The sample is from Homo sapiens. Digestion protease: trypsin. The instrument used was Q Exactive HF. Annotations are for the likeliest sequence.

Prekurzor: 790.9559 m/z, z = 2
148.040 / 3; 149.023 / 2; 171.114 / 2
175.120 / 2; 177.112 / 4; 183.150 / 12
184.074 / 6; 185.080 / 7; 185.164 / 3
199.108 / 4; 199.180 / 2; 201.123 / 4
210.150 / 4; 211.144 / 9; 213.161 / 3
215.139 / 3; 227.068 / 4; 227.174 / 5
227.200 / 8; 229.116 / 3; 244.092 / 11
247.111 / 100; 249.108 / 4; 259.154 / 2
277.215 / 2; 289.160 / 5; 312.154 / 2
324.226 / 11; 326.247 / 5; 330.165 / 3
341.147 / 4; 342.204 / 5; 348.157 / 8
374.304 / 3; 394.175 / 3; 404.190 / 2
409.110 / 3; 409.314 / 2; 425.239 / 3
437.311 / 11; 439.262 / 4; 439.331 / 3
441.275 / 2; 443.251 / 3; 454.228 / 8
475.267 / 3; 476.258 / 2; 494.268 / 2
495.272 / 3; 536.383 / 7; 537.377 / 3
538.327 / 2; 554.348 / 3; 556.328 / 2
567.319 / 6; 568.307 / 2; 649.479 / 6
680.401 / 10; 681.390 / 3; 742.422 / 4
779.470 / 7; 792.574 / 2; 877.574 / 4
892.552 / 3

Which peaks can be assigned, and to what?
247.111 (y2 +PM) | 348.157 (y3 +T) | 244.092 (b2 +DQ) | 341.147 (b3 +P) | 454.228 (b4 +I) | 567.319 (b5 +I) | 680.401 (b6 +L) | 779.470 (b7 +V) | 892.552 (b8 +L) | 227.068 (b2-NH3) | 171.114 (internal TP-CO) | 183.150 (internal PI-CO) | 185.164 (internal LV-CO) | 199.108 (internal TP) | 199.180 (internal II-CO) | 211.144 (internal PI) | 213.161 (internal LV) | 215.139 (internal IT) | 227.174 (internal II) | 312.154 (internal DIT-H2O) | 324.226 (internal PII) | 326.247 (internal ILV) | 330.165 (internal DIT) | 342.204 (internal LLD) | 437.311 (internal PIIL) | 439.331 (internal IILV) | 441.275 (internal VLLD) | 443.251 (internal LDIT) | 536.383 (internal PIILV)

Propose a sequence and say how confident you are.
DQPIILVLLDITPM, probability 99%

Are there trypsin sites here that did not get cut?
No, none.

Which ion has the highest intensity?
The identity of the m/z 247.111 peak is y2: the last 2 residues (PM), charge 1+.

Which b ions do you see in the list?
b2, b3, b4, b5, b6, b7 and b8.